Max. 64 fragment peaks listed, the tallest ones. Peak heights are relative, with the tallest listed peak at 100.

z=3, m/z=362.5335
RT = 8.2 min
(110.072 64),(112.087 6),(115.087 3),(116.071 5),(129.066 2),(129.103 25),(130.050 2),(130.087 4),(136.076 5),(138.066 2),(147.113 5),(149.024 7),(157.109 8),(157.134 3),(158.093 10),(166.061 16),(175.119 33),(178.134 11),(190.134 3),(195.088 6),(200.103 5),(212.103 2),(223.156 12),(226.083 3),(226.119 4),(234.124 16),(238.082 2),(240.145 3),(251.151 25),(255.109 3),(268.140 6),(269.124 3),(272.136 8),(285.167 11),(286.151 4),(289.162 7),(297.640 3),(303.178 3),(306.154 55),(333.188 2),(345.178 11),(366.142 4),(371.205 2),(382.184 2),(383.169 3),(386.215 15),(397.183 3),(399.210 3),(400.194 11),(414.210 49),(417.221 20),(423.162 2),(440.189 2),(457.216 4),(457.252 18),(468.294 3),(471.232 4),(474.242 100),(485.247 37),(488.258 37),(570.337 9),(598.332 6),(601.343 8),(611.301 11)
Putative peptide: RQEAIAQNR
Confidence: 99%
Molecular formula: C43H76N18O15
Precursor mass error: +4.5 ppm
Intensity explained: 43%
Backbone bonds with an ion: 7 of 8
Protein: Pre-mRNA-processing-splicing factor 8 (Prpf8, Q99PV0)
Residues whose order the peaks leave open: R1-Q2
Peak annotations: 112.087 [Imm-R-NH3], 157.109 [y1-H2O], 158.093 [y1-NH3], 175.119 [y1], 234.124 [b4-H2O++], 268.140 [b2-NH3], 272.136 [y2-NH3], 285.167 [b2], 289.162 [y2], 386.215 [a3], 397.183 [b3-NH3], 399.210 [y3-H2O], 400.194 [y3-NH3], 414.210 [b3], 417.221 [y3], 457.252 [a4], 471.232 [y4-NH3], 485.247 [b4], 488.258 [y4], 570.337 [a5], 598.332 [b5], 601.343 [y5]

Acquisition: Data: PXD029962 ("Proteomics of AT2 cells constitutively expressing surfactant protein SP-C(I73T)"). Organism of origin: Mus musculus. AT2 cells isolated, proteins extracted by MPLEx, reduced, alkylated, trypsin digested, C18 desalted; nanoLC (70 cm C18) on Q Exactive HF-X, data-dependent HCD, label-free. Conditions of this sample: strain: C57BL/6J; material: isolated lung alveolar type 2 cells; genotype: Sftpc I73T knock-in (I73T/CreERT). For digestion, trypsin was used. Ions fragmented via HCD.